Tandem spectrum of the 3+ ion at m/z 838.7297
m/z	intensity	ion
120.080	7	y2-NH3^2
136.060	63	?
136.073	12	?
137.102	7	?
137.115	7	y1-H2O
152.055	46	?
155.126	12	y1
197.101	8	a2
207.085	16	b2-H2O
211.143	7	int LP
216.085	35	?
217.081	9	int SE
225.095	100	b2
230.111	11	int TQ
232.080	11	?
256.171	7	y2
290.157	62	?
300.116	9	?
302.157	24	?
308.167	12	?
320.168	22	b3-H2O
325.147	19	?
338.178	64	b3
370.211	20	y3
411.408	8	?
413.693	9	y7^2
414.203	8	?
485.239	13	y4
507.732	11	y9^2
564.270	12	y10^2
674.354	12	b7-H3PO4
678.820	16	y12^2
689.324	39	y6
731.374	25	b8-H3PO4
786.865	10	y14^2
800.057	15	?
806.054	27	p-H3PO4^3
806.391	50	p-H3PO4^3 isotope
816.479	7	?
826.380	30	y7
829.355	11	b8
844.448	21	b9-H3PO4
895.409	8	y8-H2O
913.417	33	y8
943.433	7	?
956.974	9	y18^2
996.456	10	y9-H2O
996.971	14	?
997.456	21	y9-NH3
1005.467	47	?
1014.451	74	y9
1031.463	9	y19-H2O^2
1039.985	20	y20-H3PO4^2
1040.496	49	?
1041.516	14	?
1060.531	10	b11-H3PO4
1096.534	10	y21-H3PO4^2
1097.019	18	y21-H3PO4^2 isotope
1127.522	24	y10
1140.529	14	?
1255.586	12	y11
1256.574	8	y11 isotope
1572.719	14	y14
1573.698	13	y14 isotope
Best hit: HSLPS(ph)GLGLSETQITSHGFDNTK(+8) (0.99)
Mods: phosphorylation on S5 and a heavy SILAC label on K23
Chemical formula: C98[13C]6H165N28[15N]2O40P
Share of listed intensity explained: 64%
Backbone bonds with an ion: 16 of 22
Source protein: Arfaptin-1 (ARFIP1, P53367)
Observed mass: 2513.167 Da
Stretches of unproven order: H1-S2, P4-S5, G6-G8, S10-E11, G18-F19

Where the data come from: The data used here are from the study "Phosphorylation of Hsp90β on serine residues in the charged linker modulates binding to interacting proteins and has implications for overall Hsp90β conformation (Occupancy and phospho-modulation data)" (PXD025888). Species of origin: Homo sapiens. Analysis was carried out on Orbitrap Fusion.